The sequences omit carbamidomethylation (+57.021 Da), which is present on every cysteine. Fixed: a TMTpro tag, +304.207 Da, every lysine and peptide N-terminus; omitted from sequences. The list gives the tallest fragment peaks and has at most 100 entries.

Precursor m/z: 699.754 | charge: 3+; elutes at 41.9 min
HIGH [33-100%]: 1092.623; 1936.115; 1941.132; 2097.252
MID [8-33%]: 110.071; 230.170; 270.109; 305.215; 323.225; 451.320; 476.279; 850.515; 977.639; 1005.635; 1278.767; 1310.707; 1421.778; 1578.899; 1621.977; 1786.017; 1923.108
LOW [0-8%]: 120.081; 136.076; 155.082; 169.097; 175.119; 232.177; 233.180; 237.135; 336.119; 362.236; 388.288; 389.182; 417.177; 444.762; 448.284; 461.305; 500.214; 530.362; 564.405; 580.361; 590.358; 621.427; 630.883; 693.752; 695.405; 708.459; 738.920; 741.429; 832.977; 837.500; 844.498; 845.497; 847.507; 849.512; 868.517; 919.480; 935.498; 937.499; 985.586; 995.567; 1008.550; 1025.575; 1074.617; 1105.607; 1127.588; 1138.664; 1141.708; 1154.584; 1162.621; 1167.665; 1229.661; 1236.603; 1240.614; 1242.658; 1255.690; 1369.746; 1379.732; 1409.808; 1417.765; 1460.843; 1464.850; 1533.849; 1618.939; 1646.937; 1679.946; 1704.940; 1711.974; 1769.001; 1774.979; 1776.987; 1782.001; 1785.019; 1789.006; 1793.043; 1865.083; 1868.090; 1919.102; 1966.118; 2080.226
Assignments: 2097.252: parent, 1092.623: y8, 1005.635: b4, 451.320: y1, 476.279: b2, 1621.977: y10, 305.215: whole tag, 977.639: a4, 708.459: y4, 1141.708: b6-H2O, 1646.937: b11, 621.427: y3, 1533.849: b10, 362.236: b1, 695.405: b8²⁺, 1074.617: y8-H2O, 693.752: parent-H2O³⁺, 837.500: y5, 738.920: b9²⁺, 1618.939: a11, 564.405: y2, 448.284: a2, 868.517: y11²⁺, 580.361: b6²⁺, 995.567: y7, 630.883: b7²⁺
Peptide candidates:
  GNPKPGTESGLK, 0.99
Mods: only the fixed ones | Calculated mass: 2096.2411 Da | Share of listed intensity explained: 37% | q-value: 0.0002 | Source protein: Leucine zipper protein 1 (Luzp1, Q9ESV1) | Residues: 491-502 | Taxon: Rattus norvegicus | Precursor neutral mass: 2096.240 Da | Residues whose order the peaks leave open: P3-K4

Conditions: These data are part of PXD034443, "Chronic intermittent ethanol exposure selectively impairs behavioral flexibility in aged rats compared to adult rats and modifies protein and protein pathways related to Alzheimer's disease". The sample was obtained from Rattus norvegicus. Experimental condition: material: hippocampus; time: young adult (8 weeks old at start); tmt mix: ethanol gavage and water gavage rats; fraction: 10. Peptides were produced with trypsin as the protease. The peptides were measured on Q Exactive HF.